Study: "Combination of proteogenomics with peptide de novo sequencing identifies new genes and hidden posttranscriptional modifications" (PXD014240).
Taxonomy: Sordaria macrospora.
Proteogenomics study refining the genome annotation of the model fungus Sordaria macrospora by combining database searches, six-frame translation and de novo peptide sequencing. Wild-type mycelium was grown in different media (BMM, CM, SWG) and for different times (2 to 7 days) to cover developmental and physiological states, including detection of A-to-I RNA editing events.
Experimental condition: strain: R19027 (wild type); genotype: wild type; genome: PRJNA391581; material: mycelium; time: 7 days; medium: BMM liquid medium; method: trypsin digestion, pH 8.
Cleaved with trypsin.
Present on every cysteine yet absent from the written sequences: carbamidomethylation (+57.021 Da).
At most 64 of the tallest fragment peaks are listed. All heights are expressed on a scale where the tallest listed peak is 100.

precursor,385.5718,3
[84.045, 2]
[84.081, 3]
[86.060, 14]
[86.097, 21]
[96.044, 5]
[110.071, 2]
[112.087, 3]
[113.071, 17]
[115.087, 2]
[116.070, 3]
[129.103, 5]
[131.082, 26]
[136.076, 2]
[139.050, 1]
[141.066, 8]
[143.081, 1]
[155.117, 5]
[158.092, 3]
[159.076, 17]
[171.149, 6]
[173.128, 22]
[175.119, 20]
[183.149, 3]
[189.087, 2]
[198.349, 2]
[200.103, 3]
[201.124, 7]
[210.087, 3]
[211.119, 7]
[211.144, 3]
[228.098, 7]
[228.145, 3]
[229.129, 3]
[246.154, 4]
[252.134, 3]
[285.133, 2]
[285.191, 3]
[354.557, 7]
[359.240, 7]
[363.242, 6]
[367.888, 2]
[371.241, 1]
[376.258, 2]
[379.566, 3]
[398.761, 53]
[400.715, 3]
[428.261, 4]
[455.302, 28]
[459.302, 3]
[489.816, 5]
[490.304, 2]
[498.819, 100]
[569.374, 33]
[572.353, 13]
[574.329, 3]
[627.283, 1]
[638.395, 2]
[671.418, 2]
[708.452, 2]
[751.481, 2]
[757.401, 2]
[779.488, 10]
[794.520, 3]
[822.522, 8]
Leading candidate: GTSLARPIIAR, probability 99%
Mods: none
Elemental formula: C50H91N17O14
Theoretical neutral mass: 1153.6931 Da
Mass error: +0.4 ppm
Explained intensity: 74%
Bond coverage: 8 of 10
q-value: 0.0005
Order not shown by the fragments: G1-T2, P7-I8
Peak annotations: 175.119 [y1+] | 246.154 [y2+] | 359.240 [y3+] | 569.374 [y5+] | 285.191 [y5++] | 363.242 [y6++] | 398.761 [y7++] | 455.302 [y8++] | 498.819 [y9++] | 159.076 [b2+] | 158.092 [y1-NH3+] | 228.145 [y2-H2O+] | 229.129 [y2-NH3+] | 708.452 [y6-NH3+] | 779.488 [y7-NH3+] | 489.816 [y9-H2O++] | 490.304 [y9-NH3++] | 141.066 [b2-H2O+] | 228.098 [b3-H2O+] | 131.082 [a2+] | 379.566 [precursor-H2O+++] | 173.128 [internal SL-CO] | 183.149 [internal PI-CO] | 189.087 [internal TS] | 201.124 [internal SL] | 211.144 [internal PI] | 428.261 [internal SLAR] | 86.097 [immonium L/I] | 112.087 [immonium R-NH3]